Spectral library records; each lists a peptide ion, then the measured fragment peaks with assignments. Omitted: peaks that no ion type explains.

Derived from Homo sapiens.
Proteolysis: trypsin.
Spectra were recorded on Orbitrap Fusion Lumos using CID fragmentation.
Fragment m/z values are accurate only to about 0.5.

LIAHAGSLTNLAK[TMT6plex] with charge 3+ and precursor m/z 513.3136
337.73	7	y(4)²⁺
376.24	56	y(1)
377.21	6	y(1) 13C
447.23	84	y(2)
448.24	9	y(2) 13C
480.86	15	b(10)-H2O²⁺
489.83	23	b(10)²⁺
507.44	14	precursor-H2O³⁺
537.57	21	b(11)-H2O²⁺
546.37	100	b(11)²⁺
573.13	17	b(12)-H2O²⁺ or b(12)-NH3²⁺
581.94	45	b(12)²⁺
632.34	4	b(7)-H2O
674.46	2	y(4)
763.49	2	b(8)
864.46	5	b(9)
865.54	3	b(9) 13C
978.56	7	b(10)
979.56	2	b(10) 13C
Est. probability: 99%

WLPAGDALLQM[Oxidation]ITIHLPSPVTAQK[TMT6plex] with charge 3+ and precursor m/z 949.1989
529.01	5	y(8)²⁺
676.44	3	y(4)
761.17	4	y(12)²⁺
839.16	4	b(15)²⁺
849.81	100	y(22)³⁺
872.57	4	y(6)
873.55	1	y(6) 13C
895.77	3	b(16)²⁺
937.57	2	b(9)
987.85	2	b(18)²⁺
1056.71	10	y(8)
1057.70	6	y(8) 13C
1068.51	3	y(17)²⁺
1103.96	4	y(18)²⁺
1190.02	5	y(20)²⁺
Est. probability: 99%

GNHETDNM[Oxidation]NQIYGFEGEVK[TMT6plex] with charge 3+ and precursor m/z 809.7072
376.23	53	y(1)
475.27	45	y(2)
476.23	12	y(2) 13C
579.50	40	b(10)²⁺ or y(8)²⁺
604.35	23	y(3)
605.22	6	y(3) 13C
636.10	32	y(9)²⁺ or b(11)²⁺
654.29	9	b(6)
661.38	100	y(4)
662.37	34	y(4) 13C
700.03	14	y(10)²⁺
717.51	25	b(12)²⁺
790.44	41	y(5)
791.43	20	y(5) 13C
884.13	77	b(15)²⁺
937.47	16	y(6)
938.52	7	y(6) 13C
977.30	55	b(17)²⁺
994.50	38	y(7)
1026.73	51	b(18)²⁺
1157.56	28	y(8)
1158.60	22	y(8) 13C
1270.56	18	y(9) or b(11)
Est. probability: 99%

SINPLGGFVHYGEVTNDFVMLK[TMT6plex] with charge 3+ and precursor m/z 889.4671
376.25	38	y(1)
489.31	45	y(2)
620.40	100	y(3)
719.48	49	y(4)
720.56	8	y(4) 13C
758.43	6	a(8)
784.76	9	y(19)³⁺
834.56	8	b(16)-H2O²⁺
843.49	10	b(16)²⁺
866.56	17	y(5)
901.01	8	b(17)²⁺
941.20	6	y(14)²⁺
965.69	32	b(18)-H2O²⁺
974.59	39	b(18)²⁺
981.67	14	y(6)
1023.91	55	b(19)²⁺
1043.19	10	y(16)²⁺
1071.44	14	y(17)²⁺
1080.71	35	b(20)-H2O²⁺
1089.70	47	b(20)²⁺
1095.61	7	y(7)
1128.33	8	y(18)²⁺
1137.26	29	b(21)-H2O²⁺
1146.26	48	b(21)²⁺
1176.77	44	y(19)²⁺
1196.60	11	y(8)
1233.79	10	y(20)²⁺
Est. probability: 99%